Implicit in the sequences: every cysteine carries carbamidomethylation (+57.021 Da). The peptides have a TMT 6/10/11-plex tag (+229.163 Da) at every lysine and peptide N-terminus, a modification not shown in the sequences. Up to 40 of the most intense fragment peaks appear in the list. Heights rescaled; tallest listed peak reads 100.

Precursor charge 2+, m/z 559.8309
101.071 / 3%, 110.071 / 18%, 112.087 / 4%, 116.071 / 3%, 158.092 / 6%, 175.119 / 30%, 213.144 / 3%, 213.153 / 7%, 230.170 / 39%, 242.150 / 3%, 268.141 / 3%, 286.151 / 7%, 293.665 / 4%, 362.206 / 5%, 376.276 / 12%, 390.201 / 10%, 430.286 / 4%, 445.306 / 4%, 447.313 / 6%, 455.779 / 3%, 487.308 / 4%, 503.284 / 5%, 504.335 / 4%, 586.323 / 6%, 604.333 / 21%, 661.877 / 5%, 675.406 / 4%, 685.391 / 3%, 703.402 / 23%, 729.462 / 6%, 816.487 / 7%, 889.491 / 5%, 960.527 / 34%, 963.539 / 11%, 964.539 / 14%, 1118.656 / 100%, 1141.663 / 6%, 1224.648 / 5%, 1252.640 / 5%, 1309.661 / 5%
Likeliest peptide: CLTVLQR (0.98)
Modifications: only the fixed ones
Molecular formula: C45[13C]4H88N13[15N]O13S
Calculated monoisotopic mass: 1117.6481 Da
Error: -0.7 ppm
From protein: WD repeat-containing protein 41 (WDR41, Q9HAD4)
Organism: Homo sapiens
Precursor neutral mass: 1117.647 Da
Peak annotations:
ion	m/z
imm(Q)	101.071
imm(R-NH3)	112.087
y1-NH3	158.092
y1	175.119
cleaved tag	230.170
y2-NH3	286.151
a1	362.206
b1	390.201
b2	503.284
b3-H2O	586.323
b3	604.333
a4	675.406
b4-H2O	685.391
b4	703.402
y6	729.462
b5	816.487
precursor	1118.656

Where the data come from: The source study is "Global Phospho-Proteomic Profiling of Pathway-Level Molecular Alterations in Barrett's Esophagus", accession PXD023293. Source organism: Homo sapiens. Sample details: material: esophageal biopsy; multiplexed: Barrett's esophagus, paired adjacent normal and non-Barrett's control biopsies. The digest was prepared with trypsin. Recorded on Q Exactive HF-X. The peak lists were processed by MaxQuant, which moves fragments of known charge to their 1+ m/z.